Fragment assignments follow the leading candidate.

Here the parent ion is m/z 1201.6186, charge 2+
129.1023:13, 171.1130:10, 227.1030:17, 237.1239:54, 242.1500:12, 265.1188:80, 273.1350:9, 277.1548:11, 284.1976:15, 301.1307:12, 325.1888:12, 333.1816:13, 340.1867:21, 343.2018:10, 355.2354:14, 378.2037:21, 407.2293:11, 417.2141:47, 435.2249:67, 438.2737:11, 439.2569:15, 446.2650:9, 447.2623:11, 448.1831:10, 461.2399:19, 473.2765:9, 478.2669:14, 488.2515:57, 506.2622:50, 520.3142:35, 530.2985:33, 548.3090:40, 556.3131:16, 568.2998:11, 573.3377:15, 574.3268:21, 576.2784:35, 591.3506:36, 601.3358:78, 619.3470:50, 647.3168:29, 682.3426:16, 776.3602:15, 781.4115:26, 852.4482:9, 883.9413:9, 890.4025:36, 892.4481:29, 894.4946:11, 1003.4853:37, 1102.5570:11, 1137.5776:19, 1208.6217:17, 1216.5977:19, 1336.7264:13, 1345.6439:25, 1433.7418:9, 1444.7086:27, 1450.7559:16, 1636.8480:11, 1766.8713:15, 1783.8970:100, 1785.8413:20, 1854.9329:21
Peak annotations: int IG at 171.11, int PE at 227.10, a2 at 237.12, int GLA at 242.15, b2 at 265.12, int NW-CO at 273.14, int YI at 277.15, int IGL at 284.20, int NW at 301.13, int PEI at 340.19, int IGLA at 355.24, b3 at 378.20, a4 at 407.23, b4-H2O at 417.21, b4 at 435.22, int PEIV at 439.26, int YIGL at 447.26, y3 at 448.18, a5 at 520.31, b5-H2O at 530.30, b5 at 548.31, int PEIVE at 568.30, y4 at 576.28, a6 at 591.35, b6-H2O at 601.34, b6 at 619.35, y5 at 647.32, int PEIVEN at 682.34, y6 at 776.36, y15-NH3++ at 883.94, y7 at 890.40, y15++ at 892.45, y8 at 1003.49, y9 at 1102.56, y10 at 1216.60, y11 at 1345.64, y12 at 1444.71, y15-NH3 at 1766.87, y15 at 1783.90, y16 at 1854.93
Top candidate: TYIGLAPEIVENVLNEAKNWE (confident, 99%)
Modified residues: none
Formula: C109H168N26O35
Monoisotopic mass: 2401.2165 Da
Precursor error: +2.5 ppm
Protein: Adenylosuccinate lyase (purB, Q6LYM0)
Position in protein: 429-449

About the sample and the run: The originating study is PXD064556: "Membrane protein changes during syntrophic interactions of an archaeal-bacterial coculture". Species in the dataset: Nitratidesulfovibrio vulgaris str. Hildenborough and Methanococcus maripaludis S2. The sample: treatment: monoculture; material: whole cells; medium: CCMA medium, anaerobic, 37 °C; time: stationary phase. Proteolysis: trypsin. Instrument: Orbitrap Exploris 480; fragmentation: HCD.